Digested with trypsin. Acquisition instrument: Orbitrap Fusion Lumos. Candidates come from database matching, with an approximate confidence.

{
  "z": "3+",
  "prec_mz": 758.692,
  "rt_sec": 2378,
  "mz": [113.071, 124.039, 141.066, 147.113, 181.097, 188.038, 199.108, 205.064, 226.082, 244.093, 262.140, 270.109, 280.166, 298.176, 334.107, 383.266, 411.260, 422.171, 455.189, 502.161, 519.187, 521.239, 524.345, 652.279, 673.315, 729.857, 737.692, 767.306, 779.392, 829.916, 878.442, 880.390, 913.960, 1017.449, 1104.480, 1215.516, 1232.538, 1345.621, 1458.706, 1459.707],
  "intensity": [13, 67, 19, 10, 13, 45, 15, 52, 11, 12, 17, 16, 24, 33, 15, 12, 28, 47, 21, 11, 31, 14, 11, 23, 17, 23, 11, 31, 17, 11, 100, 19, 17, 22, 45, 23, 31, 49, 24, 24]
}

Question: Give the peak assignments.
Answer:
  141.066 b2-CH4SO
  147.113 y1
  181.097 internal-PT-H2O
  199.108 internal-PT
  205.064 b2
  226.082 internal-EN-H2O
  244.093 internal-EN
  262.140 y2
  270.109 b3-CH4SO
  280.166 internal-PTV-H2O
  298.176 internal-PTV
  334.107 b3
  411.260 internal-PTVI
  422.171 y3
  455.189 b5-CH4SO
  502.161 b5-NH3
  519.187 b5
  521.239 y4
  524.345 internal-PTVIL
  652.279 y5
  673.315 y11^2+
  729.857 y12^2+
  767.306 y6
  779.392 y13^2+
  829.916 y14^2+
  878.442 y15^2+
  880.390 y7
  913.960 y16^2+
  1017.449 y8
  1104.480 y9
  1215.516 y10-NH3
  1232.538 y10
  1345.621 y11
  1458.706 y12
  1459.707 y12 isotope

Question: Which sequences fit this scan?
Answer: GM[Oxidation]ENAPTVILQSHIDMVC[Carbamidomethyl]DK [firm, 99%]

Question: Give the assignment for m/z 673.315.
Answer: At m/z 673.315: y11^2+, corresponding to the last 11 residues (LQSHIDMVCDK), charge 2+.